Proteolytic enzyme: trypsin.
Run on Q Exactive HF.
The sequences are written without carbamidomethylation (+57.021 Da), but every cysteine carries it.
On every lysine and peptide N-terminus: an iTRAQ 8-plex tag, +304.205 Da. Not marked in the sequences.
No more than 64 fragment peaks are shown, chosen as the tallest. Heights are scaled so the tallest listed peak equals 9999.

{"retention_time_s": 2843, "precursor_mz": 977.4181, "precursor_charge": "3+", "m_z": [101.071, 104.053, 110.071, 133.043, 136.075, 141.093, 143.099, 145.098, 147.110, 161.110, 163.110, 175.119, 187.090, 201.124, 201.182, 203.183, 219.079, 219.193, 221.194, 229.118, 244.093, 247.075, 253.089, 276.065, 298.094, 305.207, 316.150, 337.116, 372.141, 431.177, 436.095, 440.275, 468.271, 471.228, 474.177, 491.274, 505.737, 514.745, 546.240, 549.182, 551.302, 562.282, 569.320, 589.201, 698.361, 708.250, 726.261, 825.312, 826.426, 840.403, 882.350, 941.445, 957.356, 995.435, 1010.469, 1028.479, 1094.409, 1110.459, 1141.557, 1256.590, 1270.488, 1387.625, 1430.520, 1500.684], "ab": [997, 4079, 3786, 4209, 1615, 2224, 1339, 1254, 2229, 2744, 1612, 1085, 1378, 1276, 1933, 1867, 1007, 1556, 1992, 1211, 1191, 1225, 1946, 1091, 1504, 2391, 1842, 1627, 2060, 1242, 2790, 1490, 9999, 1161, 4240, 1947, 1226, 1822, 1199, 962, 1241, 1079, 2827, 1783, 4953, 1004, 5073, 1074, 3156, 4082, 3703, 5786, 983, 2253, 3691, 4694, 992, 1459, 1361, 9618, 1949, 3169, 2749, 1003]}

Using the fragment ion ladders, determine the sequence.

The precursor at m/z 977.4181, charge 3+, has a neutral mass of 2929.232 Da.

The y ladder begins at 19.018 (water plus a proton) and is read from the C-terminus:
y(n) 337.116: +318.098 = residues not identified by this step
y(n) 474.177: +137.061 = H
y(n) 589.201: +115.024 = D
y(n) 726.261: +137.060 = H
y(n) 882.350: +156.089 = a gap that may be R, or G + V (this step gives no order)
y(n) 995.435: +113.085 = L/I
y(n) 1110.459: +115.024 = D
y(n) 1270.488: +160.029 = C(+57.02)
y(n) 1430.520: +160.032 = C(+57.02)
From the last y ion to the whole peptide (MH+): 1499.72 = residues not identified by this step

Series: b; read from: N-terminus; start: a proton (1.007):
b1 468.271: +467.264 = Y with the terminal +304.21
b2 569.320: +101.049 = T
b3 698.361: +129.041 = E
b4 826.426: +128.065 = Q
b5 941.445: +115.019 = D
b6 1028.479: +87.034 = S
b7 1141.557: +113.078 = L/I
b8 1256.590: +115.033 = D
b9 1387.625: +131.035 = M

From b 1387.625, y 1430.520 and the neutral mass: 113.10 = L/I

That gives YTEQDSLDMLCCDL[gap 156.089]HDH[gap 318.098]; these steps do not settle the rest. Mass does not tell L from I, so L stands for either.

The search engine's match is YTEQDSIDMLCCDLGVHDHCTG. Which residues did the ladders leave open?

156.089: GV, 156.090 by calculation
318.098: C(cam)TG, 318.100 by calculation
Total: 2929.229 Da calculated, 2929.232 Da from the precursor.

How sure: secure
Peak assignments: 101.071: imm Q | 104.053: imm M | 110.071: imm H | 133.043: imm C(cam) | 136.075: imm Y | 201.124: internal SI | 219.079: internal DM-CO | 229.118: internal ID | 244.093: internal QD | 247.075: internal DM | 276.065: internal CD | 298.094: internal HC | 316.150: internal DSI | 337.116: y3+ | 431.177: internal DSID | 436.095: internal CCD | 440.275: a1+ | 468.271: b1+ | 474.177: y4+ | 569.320: b2+ | 589.201: y5+ | 698.361: b3+ | 708.250: y6-H2O+ | 726.261: y6+ | 826.426: b4+ | 882.350: y8+ | 941.445: b5+ | 995.435: y9+ | 1010.469: b6-H2O+ | 1028.479: b6+ | 1110.459: y10+ | 1141.557: b7+ | 1256.590: b8+ | 1270.488: y11+ | 1387.625: b9+ | 1430.520: y12+